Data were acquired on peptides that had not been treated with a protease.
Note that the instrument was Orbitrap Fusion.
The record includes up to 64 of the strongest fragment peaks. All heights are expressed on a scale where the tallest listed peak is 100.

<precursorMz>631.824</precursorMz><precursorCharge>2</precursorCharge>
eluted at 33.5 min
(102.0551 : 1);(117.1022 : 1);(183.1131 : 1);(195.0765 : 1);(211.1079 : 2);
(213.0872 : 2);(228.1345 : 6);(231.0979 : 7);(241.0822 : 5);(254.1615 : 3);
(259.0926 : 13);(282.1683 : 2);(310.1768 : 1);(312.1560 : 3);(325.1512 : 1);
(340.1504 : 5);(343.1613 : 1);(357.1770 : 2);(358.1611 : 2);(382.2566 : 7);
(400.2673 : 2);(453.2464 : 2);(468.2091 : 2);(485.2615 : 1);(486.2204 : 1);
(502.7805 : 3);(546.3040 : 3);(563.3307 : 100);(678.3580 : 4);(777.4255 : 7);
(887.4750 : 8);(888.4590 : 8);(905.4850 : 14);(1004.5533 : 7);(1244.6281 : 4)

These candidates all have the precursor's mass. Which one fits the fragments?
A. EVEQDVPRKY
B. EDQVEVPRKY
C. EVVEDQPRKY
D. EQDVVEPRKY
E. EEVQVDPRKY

Answer: E
Matched b and y fragment ions: 7 for A, 2 for B, 2 for C, 2 for D and 11 for E.

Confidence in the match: 99%
Peak labels:
  102.0551 a1
  213.0872 DP internal
  228.1345 VQ internal
  231.0979 a2
  241.0822 b2-H2O
  254.1615 PR internal
  259.0926 b2
  310.1768 y2
  312.1560 VDP internal
  340.1504 b3-H2O
  343.1613 QVD internal
  357.1770 EVQ internal
  358.1611 b3
  382.2566 PRK internal
  453.2464 y7++
  468.2091 b4-H2O
  486.2204 b4
  502.7805 y8++
  546.3040 y4-NH3
  563.3307 y4
  678.3580 y5
  777.4255 y6
  887.4750 y7-H2O
  888.4590 y7-NH3
  905.4850 y7
  1004.5533 y8